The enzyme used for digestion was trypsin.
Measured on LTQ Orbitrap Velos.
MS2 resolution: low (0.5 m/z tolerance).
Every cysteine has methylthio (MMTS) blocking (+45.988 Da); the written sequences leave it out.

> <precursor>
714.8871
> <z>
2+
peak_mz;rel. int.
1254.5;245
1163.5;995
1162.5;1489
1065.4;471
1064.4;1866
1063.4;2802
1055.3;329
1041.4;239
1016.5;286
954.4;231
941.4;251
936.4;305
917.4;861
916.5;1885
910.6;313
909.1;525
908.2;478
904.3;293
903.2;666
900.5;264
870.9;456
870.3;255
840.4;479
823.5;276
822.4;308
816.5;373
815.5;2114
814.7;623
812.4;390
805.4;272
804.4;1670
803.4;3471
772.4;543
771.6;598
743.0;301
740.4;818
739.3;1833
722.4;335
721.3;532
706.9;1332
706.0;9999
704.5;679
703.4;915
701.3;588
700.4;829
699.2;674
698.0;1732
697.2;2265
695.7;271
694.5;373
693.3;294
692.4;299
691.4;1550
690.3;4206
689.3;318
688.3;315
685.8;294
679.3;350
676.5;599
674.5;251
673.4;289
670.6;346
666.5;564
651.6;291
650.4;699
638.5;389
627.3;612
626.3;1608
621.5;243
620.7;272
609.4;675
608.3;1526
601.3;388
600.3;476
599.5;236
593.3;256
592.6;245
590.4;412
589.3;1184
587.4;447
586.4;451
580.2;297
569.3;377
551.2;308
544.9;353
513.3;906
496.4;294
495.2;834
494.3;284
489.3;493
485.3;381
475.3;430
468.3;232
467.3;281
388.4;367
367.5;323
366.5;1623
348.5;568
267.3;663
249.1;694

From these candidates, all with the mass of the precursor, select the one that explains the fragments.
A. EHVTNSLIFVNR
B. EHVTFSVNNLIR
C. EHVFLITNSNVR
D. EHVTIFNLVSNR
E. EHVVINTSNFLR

C; EHVFLITNSNVR.

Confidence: 99%
Fragment matches: 706.0 = precursor-H2O²⁺, 690.3 = y6, 803.4 = y7, 1063.4 = y9, 916.5 = y8, 1064.4 = y9+i, 739.3 = b6, 804.4 = y7+i, 626.3 = b5, 691.4 = y6+i, 608.3 = b5-H2O, 1162.5 = y10, 589.3 = y5, 1163.5 = y10+i, 513.3 = b4, 917.4 = y8+i, 495.2 = b4-H2O, 740.4 = b6+i, 249.1 = b2-H2O, 609.4 = b5-H2O+i, 627.3 = b5+i, 721.3 = b6-H2O, 840.4 = b7, 475.3 = y4, 590.4 = y5+i, 812.4 = a7, 485.3 = a4, 822.4 = b7-H2O, 936.4 = b8-H2O, 496.4 = b4-H2O+i, 954.4 = b8